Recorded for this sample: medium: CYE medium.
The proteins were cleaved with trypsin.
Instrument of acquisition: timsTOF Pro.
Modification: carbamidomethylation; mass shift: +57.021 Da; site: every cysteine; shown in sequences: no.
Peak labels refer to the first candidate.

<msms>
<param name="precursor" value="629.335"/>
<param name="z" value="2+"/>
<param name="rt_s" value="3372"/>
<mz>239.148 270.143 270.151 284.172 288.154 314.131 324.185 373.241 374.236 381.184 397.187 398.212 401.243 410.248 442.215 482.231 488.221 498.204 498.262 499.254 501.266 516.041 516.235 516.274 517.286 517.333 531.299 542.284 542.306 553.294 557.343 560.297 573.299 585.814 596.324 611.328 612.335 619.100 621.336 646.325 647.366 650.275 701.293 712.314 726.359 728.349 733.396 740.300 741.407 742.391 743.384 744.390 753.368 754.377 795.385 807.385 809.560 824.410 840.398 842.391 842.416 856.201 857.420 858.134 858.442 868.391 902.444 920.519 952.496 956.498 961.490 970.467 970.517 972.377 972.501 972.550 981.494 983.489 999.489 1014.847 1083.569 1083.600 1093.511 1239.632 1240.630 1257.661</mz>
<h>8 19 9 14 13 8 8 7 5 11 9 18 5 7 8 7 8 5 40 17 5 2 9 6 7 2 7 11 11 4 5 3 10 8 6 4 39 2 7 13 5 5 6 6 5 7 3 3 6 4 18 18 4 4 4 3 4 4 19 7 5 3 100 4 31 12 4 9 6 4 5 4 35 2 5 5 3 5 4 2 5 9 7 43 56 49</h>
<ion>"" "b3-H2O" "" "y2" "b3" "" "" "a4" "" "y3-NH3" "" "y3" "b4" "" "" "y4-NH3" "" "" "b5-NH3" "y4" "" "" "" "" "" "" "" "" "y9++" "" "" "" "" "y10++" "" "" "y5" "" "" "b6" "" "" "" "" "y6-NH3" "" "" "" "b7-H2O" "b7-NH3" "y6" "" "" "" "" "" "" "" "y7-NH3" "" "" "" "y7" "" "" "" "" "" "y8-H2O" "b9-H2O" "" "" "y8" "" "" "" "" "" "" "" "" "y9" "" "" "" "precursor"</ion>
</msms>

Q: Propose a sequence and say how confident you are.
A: SSLINMITNHK (prob. 99%)

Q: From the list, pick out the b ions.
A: b3, b4 and b6.